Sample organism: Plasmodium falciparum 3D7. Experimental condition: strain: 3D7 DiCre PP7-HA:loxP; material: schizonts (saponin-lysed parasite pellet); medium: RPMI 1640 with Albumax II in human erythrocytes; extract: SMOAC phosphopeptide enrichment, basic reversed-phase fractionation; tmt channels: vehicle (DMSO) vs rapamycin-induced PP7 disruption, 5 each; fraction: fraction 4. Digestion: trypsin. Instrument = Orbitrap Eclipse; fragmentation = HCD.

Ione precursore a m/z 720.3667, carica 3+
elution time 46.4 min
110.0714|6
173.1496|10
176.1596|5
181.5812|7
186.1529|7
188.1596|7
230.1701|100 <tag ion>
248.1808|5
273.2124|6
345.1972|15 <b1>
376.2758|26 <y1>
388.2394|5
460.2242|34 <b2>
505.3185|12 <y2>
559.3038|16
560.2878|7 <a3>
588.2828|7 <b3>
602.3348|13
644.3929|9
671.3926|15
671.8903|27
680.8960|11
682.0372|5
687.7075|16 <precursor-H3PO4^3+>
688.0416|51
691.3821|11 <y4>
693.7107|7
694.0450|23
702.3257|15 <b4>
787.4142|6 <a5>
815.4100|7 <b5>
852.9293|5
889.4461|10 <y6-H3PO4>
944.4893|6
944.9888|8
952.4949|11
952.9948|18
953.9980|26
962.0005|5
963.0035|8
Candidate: (tmt)-DDQNLK(tmt)S(ph)EGEEK(tmt) (99%)
Modified residues: a TMT 6/10/11-plex tag on the N-terminus, a TMT 6/10/11-plex tag on K6, phosphorylation on S7 and a TMT 6/10/11-plex tag on K12
Monoisotopic mass: 2158.0763 Da
Error: +0.9 ppm
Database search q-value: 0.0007
From protein: CLP1 P-loop domain-containing protein, putative (PF3D7_0303100, O77314)
Organism: Plasmodium falciparum
Observed mass: 2158.078 Da